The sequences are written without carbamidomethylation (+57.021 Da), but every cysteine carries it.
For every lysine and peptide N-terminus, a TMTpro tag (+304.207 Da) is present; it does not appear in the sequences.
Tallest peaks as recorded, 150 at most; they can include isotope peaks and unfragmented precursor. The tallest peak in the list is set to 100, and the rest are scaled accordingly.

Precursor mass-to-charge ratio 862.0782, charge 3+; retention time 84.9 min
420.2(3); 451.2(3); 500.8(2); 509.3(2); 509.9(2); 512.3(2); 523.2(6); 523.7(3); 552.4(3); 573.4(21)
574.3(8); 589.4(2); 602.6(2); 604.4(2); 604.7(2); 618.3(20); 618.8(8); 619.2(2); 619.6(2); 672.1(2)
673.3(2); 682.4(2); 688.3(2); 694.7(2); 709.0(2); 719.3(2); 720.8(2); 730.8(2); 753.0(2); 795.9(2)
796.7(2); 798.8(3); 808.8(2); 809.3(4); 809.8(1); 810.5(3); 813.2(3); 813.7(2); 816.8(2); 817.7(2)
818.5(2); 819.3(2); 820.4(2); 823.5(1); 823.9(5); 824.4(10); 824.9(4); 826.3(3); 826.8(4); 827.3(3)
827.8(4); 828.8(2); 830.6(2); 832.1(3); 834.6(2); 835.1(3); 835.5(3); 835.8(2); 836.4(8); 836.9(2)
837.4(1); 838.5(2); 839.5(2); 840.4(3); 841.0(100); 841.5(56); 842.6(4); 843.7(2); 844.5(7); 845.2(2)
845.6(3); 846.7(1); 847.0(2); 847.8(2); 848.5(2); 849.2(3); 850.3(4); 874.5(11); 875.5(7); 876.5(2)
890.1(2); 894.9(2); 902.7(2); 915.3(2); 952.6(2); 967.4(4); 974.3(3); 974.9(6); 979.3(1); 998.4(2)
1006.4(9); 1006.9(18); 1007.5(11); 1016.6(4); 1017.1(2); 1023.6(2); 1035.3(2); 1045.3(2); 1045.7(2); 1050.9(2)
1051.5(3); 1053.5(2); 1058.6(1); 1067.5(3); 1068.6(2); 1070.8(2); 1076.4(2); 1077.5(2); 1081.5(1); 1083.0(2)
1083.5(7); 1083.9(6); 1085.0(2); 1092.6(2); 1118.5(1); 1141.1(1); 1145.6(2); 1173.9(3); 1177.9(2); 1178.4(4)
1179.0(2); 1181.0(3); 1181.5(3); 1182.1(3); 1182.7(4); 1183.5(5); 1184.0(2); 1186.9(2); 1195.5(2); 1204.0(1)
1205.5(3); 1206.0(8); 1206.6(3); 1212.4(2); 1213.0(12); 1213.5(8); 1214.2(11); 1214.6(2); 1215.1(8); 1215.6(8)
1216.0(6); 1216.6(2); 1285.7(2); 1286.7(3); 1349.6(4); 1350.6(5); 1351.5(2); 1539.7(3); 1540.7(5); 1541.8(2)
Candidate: DNFWRPDM[Oxidation]GGVDWDGVLER
Reliability: 0.90
Other candidates: none in contention
PTMs: oxidation on M8
Error: -0.4 ppm
Intensity explained: 13%
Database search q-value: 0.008
Protein match: Tricorn protease homolog (KY5_2665c, A0A291Q885)
Neutral mass: 2583.213 Da
Peak annotations: [(420.2, "b1"), (573.4, "y5 or y10^2"), (618.3, "b7^2"), (688.3, "y6"), (874.5, "y7"), (875.5, "y7 13C"), (1006.9, "b14^2"), (1083.0, "y18^2"), (1349.6, "y12")]

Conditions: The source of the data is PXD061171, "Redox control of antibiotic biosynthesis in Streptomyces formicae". Organism of origin: Streptomyces formicae. Recorded for this sample: material: whole-cell biomass; medium: SFM agar; time: 5 days growth. The digest was prepared with trypsin. The instrument was Orbitrap Eclipse, and the fragmentation method was CID. Expect fragment mass errors of up to 0.5 m/z.